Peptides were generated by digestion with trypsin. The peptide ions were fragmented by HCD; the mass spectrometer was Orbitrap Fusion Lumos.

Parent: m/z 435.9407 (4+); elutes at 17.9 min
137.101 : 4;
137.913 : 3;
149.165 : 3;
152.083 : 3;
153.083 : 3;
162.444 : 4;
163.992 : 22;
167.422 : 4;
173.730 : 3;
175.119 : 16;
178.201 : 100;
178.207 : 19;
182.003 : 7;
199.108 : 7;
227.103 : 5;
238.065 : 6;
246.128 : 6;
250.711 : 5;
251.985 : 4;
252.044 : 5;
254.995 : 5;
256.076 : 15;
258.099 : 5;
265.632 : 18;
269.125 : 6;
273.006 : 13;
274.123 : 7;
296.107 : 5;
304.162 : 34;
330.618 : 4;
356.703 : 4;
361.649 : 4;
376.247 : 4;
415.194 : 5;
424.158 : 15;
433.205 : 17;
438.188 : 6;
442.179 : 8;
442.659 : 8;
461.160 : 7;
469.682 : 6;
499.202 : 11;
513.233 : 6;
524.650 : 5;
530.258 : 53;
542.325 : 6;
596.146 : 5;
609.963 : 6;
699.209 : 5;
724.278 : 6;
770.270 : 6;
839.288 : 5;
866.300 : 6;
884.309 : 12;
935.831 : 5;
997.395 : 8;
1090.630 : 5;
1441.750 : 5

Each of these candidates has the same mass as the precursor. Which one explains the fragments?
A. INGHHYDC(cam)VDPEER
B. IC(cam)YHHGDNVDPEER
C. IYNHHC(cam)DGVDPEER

IC(cam)YHHGDNVDPEER (B). Count the b and y ions that match: 7 for A, 9 for B and 7 for C.

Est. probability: 0.99
Annotated peaks: 175.119 -> y1+, 304.162 -> y2+, 433.205 -> y3+, 530.258 -> y4+, 265.632 -> y4++, 274.123 -> b2+, 442.179 -> b7++, 997.395 -> b8+, 499.202 -> b8++, 415.194 -> y3-H2O+, 513.233 -> y4-NH3+, 246.128 -> a2+, 424.158 -> HGDN internal, 438.188 -> YHH internal, 461.160 -> C(cam)YH internal